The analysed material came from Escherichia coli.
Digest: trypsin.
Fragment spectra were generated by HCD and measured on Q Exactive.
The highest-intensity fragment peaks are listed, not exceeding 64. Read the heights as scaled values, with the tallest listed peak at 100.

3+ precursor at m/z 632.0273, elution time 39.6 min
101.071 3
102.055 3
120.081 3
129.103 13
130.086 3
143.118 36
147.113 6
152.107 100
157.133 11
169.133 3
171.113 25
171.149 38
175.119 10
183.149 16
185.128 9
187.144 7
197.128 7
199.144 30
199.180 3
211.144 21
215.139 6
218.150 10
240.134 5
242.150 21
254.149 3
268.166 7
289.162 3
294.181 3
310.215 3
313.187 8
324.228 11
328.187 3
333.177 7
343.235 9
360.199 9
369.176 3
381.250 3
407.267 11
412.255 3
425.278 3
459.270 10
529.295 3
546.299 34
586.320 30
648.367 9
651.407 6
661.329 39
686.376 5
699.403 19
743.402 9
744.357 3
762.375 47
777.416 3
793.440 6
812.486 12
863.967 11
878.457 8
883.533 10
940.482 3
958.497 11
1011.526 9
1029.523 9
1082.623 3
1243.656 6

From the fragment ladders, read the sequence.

Precursor m/z 632.0273 at 3+ works out to 1893.060 Da neutral mass.

y series read C-terminus first; origin at water plus a proton (19.018):
y1 175.119: +156.101 = R
y2 289.162: +114.043 = N
y3 360.199: +71.037 = A
y4 459.270: +99.071 = V
y5 546.299: +87.029 = S
y6 661.329: +115.030 = D
y7 762.375: +101.046 = T
y 958.497: +196.122 = possibly P + V
y 1243.656: +285.159 = possibly E + R, or V + W
Beyond the last y ion, up to the whole peptide (MH+): 650.41 = residues left unassigned

The b series goes from the N-terminus, and its starting value is a proton (1.007):
b2 199.144: +198.137 = perhaps V + V
b3 328.187: +129.043 = E
b 651.407: +323.220 = residues left unassigned

These singly charged ions give only part of the sequence: [198.137]E[323.220][285.159][196.122]TDSVANR.

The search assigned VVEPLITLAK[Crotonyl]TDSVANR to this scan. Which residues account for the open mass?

198.137 = VV (calculated 198.137)
323.220 = PLI (calculated 323.221)
285.159 = TLA (calculated 285.169)
196.122 = K[Crotonyl] (calculated 196.121)
Its calculated mass is 1893.057 Da, and the precursor gives 1893.060.

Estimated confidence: secure
Peak identities:
  102.055 imm E
  171.149 a2
  175.119 y1
  199.144 b2
  289.162 y2
  324.228 PLI internal
  328.187 b3
  360.199 y3
  381.250 LAK[Crotonyl] internal
  425.278 PLIT internal
  459.270 y4
  546.299 y5
  651.407 b6
  661.329 y6
  744.357 y7-H2O
  762.375 y7
  940.482 y8-H2O
  958.497 y8
  1011.526 y9-H2O
  1243.656 y11